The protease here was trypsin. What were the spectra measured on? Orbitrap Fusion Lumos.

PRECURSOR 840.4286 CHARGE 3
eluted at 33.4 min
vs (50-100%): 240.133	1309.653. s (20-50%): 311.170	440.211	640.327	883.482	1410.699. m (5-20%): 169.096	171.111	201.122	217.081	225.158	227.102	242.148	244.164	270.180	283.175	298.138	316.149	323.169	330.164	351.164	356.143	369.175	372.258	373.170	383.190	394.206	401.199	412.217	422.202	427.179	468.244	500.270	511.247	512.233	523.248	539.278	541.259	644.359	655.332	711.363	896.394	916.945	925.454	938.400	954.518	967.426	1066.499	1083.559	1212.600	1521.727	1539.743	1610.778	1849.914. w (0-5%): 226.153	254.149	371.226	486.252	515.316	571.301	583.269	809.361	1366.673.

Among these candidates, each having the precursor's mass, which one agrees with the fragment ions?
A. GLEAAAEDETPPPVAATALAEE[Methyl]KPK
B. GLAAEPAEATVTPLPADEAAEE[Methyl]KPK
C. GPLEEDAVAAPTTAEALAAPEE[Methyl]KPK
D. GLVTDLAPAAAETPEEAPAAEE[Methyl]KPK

D
Matching the b and y ions to the spectrum gives 5 for A, 7 for B, 5 for C and 19 for D.

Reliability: strong
Marked peaks: 244.16 is y2+ +PK, 372.26 is y3+ +K, 515.32 is y4+ +E[Methyl], 644.36 is y5+ +E, 883.48 is y8+ +PAA, 954.52 is y9+ +A, 1083.56 is y10+ +E, 1212.60 is y11+ +E, 1309.65 is y12+ +P, 655.33 is y12++, 1410.70 is y13+ +T, 1539.74 is y14+ +E, 1610.78 is y15+ +A, 1849.91 is y18+ +PAA, 925.45 is y18++, 171.11 is b2+ +GL, 270.18 is b3+ +V, 371.23 is b4+ +T, 486.25 is b5+ +D, 226.15 is y2-H2O+, 1521.73 is y14-H2O+, 916.95 is y18-NH3++, 468.24 is b5-H2O+, 169.10 is internal AP, 201.12 is internal VT, 217.08 is internal TD, 227.10 is internal PE, 240.13 is internal APA, 298.14 is internal EAP, 311.17 is internal APAA, 316.15 is internal VTD, 330.16 is internal TDL, 356.14 is internal PEE, 369.18 is internal EAPA, 373.17 is internal AAET, 383.19 is internal EE[Methyl]K-H2O, 401.20 is internal EE[Methyl]K, 427.18 is internal PEEA, 440.21 is internal PAAAE, 512.23 is internal PAAEE[Methyl], 541.26 is internal PAAAET, 640.33 is internal PAAEE[Methyl]K